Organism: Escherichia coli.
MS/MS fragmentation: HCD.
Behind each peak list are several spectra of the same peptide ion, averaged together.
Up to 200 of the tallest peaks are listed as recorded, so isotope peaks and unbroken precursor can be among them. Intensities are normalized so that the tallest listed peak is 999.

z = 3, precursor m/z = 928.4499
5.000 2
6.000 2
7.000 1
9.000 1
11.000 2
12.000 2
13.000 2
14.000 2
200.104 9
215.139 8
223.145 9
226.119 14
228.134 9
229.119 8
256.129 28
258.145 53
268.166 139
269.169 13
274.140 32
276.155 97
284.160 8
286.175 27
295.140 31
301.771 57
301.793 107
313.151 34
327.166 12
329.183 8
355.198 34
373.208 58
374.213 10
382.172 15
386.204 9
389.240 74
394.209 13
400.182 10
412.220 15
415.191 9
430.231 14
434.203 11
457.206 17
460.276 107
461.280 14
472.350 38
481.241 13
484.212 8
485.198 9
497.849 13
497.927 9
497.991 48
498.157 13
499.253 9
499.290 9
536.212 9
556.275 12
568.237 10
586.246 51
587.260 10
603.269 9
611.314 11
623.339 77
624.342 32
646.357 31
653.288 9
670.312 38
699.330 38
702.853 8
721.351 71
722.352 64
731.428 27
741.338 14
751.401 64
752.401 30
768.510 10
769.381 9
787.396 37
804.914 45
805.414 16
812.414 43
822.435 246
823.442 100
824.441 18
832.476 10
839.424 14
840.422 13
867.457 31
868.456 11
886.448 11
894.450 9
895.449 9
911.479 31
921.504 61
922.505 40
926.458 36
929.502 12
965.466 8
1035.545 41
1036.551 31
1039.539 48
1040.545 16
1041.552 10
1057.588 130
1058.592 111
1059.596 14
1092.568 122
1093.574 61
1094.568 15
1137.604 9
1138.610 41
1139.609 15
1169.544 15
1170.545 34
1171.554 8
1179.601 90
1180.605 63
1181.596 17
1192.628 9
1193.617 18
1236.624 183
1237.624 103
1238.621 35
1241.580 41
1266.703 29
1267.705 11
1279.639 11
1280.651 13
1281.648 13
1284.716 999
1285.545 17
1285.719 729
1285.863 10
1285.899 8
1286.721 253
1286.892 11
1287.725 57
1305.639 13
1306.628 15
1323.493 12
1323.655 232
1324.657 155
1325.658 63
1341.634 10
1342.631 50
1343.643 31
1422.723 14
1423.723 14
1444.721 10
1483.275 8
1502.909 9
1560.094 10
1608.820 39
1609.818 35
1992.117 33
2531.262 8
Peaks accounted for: 276.155 y2+ +EK, 389.240 y3+ +I, 460.276 y4+ +A, 623.339 y5+ +Y, 751.401 y6+ +Q, 822.435 y7+ +A, 921.504 y8+ +V, 1035.545 y9+ +N, 1092.568 y10+ +G, 1179.601 y11+ +S, 1236.624 y12+ +G, 1323.655 y13+ +S, 1422.723 y14+ +V, 1608.820 y16+ +VS, 804.914 y16++, 258.145 y2-H2O+, 1305.639 y13-H2O+, 1306.628 y13-NH3+, 702.853 y14-H2O++, 256.129 internal SVS-H2O, 268.166 internal VSV-H2O, 274.140 internal SVS, 286.175 internal VSV, 373.208 internal VSVS, 434.203 internal AQYA, 269.169 internal VSV-H2O isotope, 374.213 internal VSVS isotope, 461.280 y4+ isotope, 624.342 y5+ isotope, 752.401 y6+ isotope, 805.414 y16++ isotope, 823.442 y7+ isotope, 824.441 y7+ 2nd isotope, 922.505 y8+ isotope, 1036.551 y9+ isotope, 1093.574 y10+ isotope, 1094.568 y10+ 2nd isotope, 1180.605 y11+ isotope, 1181.596 y11+ 2nd isotope, 1237.624 y12+ isotope, 1238.621 y12+ 2nd isotope, 1324.657 y13+ isotope, 1325.658 y13+ 2nd isotope, 1423.723 y14+ isotope, 1609.818 y16+ isotope
Leading candidate: RHGM(+15.99)GFEGMRVSVSGSGNVAQYAIEK - low / RHGMGFEGM(+15.99)RVSVSGSGNVAQYAIEK - low
Protein: NADP-specific glutamate dehydrogenase (gdhA, P00370)
Location: 225-250